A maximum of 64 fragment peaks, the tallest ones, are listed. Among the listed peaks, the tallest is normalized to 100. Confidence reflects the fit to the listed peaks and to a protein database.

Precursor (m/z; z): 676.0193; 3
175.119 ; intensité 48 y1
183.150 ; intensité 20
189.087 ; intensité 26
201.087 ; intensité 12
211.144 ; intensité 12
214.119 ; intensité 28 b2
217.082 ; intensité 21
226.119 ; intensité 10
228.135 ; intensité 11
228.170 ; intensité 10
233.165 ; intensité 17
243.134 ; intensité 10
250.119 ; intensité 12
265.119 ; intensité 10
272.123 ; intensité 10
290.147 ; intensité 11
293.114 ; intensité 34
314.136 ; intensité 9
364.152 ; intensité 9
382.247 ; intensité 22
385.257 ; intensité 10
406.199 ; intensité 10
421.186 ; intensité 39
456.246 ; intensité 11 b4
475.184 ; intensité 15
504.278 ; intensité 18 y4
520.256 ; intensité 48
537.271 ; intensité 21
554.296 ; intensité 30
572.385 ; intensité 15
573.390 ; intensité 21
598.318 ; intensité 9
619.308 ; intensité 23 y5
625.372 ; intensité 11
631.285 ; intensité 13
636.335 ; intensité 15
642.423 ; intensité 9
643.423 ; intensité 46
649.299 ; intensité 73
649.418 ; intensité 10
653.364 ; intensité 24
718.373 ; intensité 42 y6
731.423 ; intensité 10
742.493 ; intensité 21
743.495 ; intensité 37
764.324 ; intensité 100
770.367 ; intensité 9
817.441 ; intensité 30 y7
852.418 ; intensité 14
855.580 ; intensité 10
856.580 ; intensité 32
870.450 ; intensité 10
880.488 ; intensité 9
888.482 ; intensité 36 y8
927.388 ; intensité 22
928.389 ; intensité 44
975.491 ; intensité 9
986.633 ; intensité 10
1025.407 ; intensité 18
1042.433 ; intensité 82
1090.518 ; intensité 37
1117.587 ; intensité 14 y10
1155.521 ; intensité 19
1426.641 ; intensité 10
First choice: VNIEIDPQTQAVVDTVER [firm, 99%]
Modified residues: none
Elemental formula: C86H144N24O32
Monoisotopic mass: 2025.0378 Da
Mass error: -0.9 ppm
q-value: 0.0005
Measured neutral mass: 2025.036 Da
Residues the ladder does not order: V1-N2, I3-E4, I5-Q8, T9-Q10, T15-E17

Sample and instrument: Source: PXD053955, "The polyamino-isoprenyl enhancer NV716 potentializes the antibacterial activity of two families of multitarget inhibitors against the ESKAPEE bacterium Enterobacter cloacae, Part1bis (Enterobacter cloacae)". In terms of species, the sample is from Enterobacter cloacae. Cells treated overnight with probe plus NV716 were bead-lysed, clicked to desthiobiotin-PEG3-azide and enriched on streptavidin. Proteins ran briefly into a NuPAGE gel and were trypsin digested. LC-MS/MS ran on a Q Exactive Plus with HCD, label-free quantification. Conditions of this sample: strain: ATCC 23355; material: cell lysate; extract: streptavidin enrichment of click-labelled proteins. Digestion was done with trypsin. The data come from Q Exactive Plus. Peaks come from MaxQuant's processed lists, in which most multiply charged fragments are given as 1+.